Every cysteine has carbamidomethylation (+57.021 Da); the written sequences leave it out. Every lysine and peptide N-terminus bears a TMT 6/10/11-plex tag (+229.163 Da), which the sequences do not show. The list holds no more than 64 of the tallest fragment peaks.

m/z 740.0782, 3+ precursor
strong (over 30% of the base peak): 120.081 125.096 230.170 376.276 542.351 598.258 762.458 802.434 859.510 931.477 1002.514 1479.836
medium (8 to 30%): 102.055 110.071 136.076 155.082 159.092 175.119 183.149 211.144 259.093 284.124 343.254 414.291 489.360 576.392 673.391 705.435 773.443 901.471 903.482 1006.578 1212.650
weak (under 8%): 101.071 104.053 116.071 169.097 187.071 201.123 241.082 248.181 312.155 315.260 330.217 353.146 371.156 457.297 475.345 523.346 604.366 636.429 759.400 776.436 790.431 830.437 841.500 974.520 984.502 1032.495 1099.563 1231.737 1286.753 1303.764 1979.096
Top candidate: LAQMEEAPLFPGESIK
Chance of being right: 0.99
Mods: only the fixed ones; Cleavages seen: 15 of 15; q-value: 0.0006; Organism: Homo sapiens
Labelled peaks: imm(Q) (101.071) | imm(E) (102.055) | imm(M) (104.053) | imm(F) (120.081) | PG internal (155.082) | AP internal (169.097) | PL-CO internal (183.149) | GE internal (187.071) | SI internal (201.123) | PL internal (211.144) | tag ion (230.170) | EE-H2O internal (241.082) | EE internal (259.093) | PGE internal (284.124) | a1 (315.260) | b1 (343.254) | PGES internal (371.156) | y1 (376.276) | b2 (414.291) | y2 (489.360) | b3 (542.351) | y3 (576.392) | b4 (673.391) | y4 (705.435) | y5 (762.458) | b5 (802.434) | y13-NH3²⁺ (830.437) | y6-H2O (841.500) | y6 (859.510) | a6 (903.482) | b6 (931.477) | a7 (974.520) | b7-H2O (984.502) | b7 (1002.514) | y7 (1006.578) | b8 (1099.563) | b9 (1212.650)

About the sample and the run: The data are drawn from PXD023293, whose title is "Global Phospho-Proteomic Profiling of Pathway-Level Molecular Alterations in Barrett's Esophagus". Organism of origin: Homo sapiens. Digestion was done with trypsin. The instrument used was Q Exactive HF-X. Processing: isotope clusters collapsed and converted to charge 1; other peaks left as measured.